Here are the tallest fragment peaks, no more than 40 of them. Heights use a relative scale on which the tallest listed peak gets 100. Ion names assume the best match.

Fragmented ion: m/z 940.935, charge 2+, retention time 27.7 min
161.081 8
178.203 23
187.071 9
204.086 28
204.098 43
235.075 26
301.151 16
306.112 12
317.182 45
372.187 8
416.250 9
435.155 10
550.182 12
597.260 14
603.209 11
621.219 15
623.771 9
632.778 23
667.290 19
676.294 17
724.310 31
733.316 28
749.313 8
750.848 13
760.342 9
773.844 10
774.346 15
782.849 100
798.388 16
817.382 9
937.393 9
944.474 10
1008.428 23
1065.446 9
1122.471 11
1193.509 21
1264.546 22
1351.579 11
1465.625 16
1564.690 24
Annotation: 204.098 (y2 +GQ), 317.182 (y3 +L), 416.250 (y4 +V), 944.474 (y11), 235.075 (b2 +SM[Oxidation]), 306.112 (b3 +A), 435.155 (b4 +E), 550.182 (b5 +D), 621.219 (b6 +A), 749.313 (b7 +K), 937.393 (b9 +ST), 1008.428 (b10 +A), 1065.446 (b11 +G), 1122.471 (b12 +G), 1193.509 (b13 +A), 597.260 (b13(2+)), 1264.546 (b14 +A), 632.778 (b14(2+)), 1351.579 (b15 +S), 676.294 (b15(2+)), 1465.625 (b16 +N), 733.316 (b16(2+)), 1564.690 (b17 +V), 782.849 (b17(2+)), 187.071 (y2-17), 603.209 (b6-18), 623.771 (b14-18(2+)), 667.290 (b15-18(2+)), 724.310 (b16-18(2+)), 773.844 (b17-18(2+)), 301.151 (internal-SNV), 372.187 (internal-ASNV), 774.346 (b17-18(2+) M+1)
Top hit: SM[Oxidation]AEDAKSTAGGAASNVLGQ [high]
PTMs: oxidation on M2
Calculated mass: 1879.8582 Da
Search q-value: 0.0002
Organism: Physcomitrium patens

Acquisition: This one is from Physcomitrium patens. Sample details: material: gametophore; extract: endogenous peptides. Keep in mind that nobody digested this sample with a protease before measuring it. Spectra were acquired by HCD fragmentation; the instrument was Q Exactive HF.